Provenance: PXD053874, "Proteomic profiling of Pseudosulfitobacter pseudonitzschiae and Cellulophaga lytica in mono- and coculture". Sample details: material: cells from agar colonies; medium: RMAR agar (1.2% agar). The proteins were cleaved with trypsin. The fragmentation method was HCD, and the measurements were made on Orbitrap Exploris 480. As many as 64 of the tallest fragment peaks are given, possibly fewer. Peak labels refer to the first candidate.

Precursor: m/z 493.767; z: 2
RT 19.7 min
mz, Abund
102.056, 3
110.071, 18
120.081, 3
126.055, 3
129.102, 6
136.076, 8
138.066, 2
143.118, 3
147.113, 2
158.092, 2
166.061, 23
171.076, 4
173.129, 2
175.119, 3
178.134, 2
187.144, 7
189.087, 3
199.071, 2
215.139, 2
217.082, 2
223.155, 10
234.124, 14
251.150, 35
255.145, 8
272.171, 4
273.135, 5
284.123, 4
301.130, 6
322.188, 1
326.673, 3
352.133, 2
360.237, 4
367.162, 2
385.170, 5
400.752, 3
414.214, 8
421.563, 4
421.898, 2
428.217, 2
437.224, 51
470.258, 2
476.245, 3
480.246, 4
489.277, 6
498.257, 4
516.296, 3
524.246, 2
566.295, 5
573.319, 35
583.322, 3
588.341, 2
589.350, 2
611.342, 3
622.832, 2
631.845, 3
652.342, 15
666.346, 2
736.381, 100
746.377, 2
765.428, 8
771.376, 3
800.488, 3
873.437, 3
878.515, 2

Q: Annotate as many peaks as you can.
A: y1 175.119; y2 272.171; y4 516.296; y5 573.319; y6 736.381; y7 873.437; y7^2+ 437.224; b2 251.150; b3 414.214; y1-NH3 158.092; y2-NH3 255.145; a2 223.155; internal HY-CO 273.135; internal HY 301.130; internal YGM 352.133; H immonium 110.071; Y immonium 136.076

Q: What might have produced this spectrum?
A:
1) IHYGMIPR (99%)

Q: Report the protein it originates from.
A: Magnesium chelatase subunit Chll (Celly_2532, F0RIK5, Cellulophaga lytica), residues 168 to 175.

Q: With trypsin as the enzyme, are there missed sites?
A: None were missed.

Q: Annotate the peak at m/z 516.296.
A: mz=516.296; ion=y4; description=the last 4 residues (MIPR), charge 1+

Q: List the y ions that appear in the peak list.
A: y1, y2, y4, y5, y6 and y7.